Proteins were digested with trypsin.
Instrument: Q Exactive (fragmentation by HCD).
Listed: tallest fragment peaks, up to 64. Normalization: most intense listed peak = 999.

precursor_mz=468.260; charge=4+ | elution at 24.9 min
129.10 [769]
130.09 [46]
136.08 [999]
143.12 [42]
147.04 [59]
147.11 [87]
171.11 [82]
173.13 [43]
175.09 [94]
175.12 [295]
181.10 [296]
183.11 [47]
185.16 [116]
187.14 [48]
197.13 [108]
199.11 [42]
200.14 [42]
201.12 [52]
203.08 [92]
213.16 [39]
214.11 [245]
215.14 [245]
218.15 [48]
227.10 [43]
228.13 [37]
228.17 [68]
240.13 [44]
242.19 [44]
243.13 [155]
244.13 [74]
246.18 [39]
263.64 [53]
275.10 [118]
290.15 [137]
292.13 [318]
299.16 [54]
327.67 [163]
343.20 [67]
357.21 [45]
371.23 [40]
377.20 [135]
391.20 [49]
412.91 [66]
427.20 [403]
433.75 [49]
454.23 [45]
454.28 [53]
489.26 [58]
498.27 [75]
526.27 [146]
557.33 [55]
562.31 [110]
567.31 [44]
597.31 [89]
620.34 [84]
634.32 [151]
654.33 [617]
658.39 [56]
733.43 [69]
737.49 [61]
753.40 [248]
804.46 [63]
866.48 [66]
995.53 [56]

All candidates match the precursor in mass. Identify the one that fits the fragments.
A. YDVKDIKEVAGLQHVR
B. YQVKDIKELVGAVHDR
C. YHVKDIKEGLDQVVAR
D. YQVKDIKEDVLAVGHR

Candidate B.

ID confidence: 0.99
Peak labels:
y1 175.12
y2 290.15
y3 427.20
y3^2+ 214.11
y4 526.27
y4^2+ 263.64
y5 597.31
y5^2+ 299.16
y6 654.33
y6^2+ 327.67
y7 753.40
y7^2+ 377.20
y8 866.48
y8^2+ 433.75
y9 995.53
y9^2+ 498.27
y10^2+ 562.31
y11^3+ 412.91
b2 292.13
b3 391.20
b5 634.32
y9-H2O^2+ 489.26
b2-NH3 275.10
AV-CO internal 143.12
AV internal 171.11
LV-CO internal 185.16
QV-CO internal 200.14
LV internal 213.16
EL-CO internal 215.14
QV internal 228.13
VK internal 228.17
IK internal 242.19
EL internal 243.13
KD internal 244.13
VKD internal 343.20
KDI internal 357.21
IKE internal 371.23
Y immonium 136.08